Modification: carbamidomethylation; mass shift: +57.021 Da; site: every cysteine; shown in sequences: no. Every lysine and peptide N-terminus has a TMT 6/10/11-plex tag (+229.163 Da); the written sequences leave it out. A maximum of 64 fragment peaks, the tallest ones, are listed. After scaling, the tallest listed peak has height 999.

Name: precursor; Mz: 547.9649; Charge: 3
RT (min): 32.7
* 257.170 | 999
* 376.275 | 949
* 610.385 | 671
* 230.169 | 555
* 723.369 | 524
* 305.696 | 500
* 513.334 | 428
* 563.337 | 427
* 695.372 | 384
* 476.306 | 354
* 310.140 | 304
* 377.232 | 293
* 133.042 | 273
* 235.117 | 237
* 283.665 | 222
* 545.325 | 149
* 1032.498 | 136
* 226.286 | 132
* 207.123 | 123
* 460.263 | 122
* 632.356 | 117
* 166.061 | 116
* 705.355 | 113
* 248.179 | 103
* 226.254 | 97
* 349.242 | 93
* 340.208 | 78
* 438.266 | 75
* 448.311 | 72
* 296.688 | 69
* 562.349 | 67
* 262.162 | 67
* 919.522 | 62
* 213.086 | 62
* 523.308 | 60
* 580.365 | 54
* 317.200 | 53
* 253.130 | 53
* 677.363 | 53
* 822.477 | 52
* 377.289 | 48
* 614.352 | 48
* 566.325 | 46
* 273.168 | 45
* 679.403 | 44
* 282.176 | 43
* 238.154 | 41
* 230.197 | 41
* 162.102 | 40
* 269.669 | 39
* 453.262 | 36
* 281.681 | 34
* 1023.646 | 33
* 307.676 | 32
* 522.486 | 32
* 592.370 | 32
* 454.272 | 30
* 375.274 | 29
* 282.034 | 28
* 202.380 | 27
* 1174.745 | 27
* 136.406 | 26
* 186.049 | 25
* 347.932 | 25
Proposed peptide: FVSCPPDPHK - confident, 99%
PTMs: only the fixed ones
Chemical formula: C69[13C]8H118N16[15N]2O19S
Calculated mass: 1640.8750 Da
Precursor error: -1.3 ppm
Matched intensity: 74%
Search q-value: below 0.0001
Protein: GATOR2 complex protein WDR59 (WDR59, Q6PJI9)
Location: 885-894
Organism: Homo sapiens
Observed mass: 1640.873 Da
Order not shown by the fragments: F1-V2, P5-D7
Assigned peaks: 376.28 = y1; 513.33 = y2; 257.17 = y2^2; 610.39 = y3; 305.70 = y3^2; 919.52 = y6; 460.26 = y6^2; 476.31 = b2; 563.34 = b3; 723.37 = b4; 1032.50 = b7; 545.33 = b3-18; 705.36 = b4-18; 349.24 = a1; 448.31 = a2; 695.37 = a4; 207.12 = internal PH-28; 213.09 = internal PD; 235.12 = internal PH; 310.14 = internal PPD; 133.04 = immonium C(cam); 230.17 = whole tag

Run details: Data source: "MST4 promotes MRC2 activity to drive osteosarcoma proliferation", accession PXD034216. Species sampled: Homo sapiens. Digestion: trypsin. Setup: Orbitrap Fusion, HCD.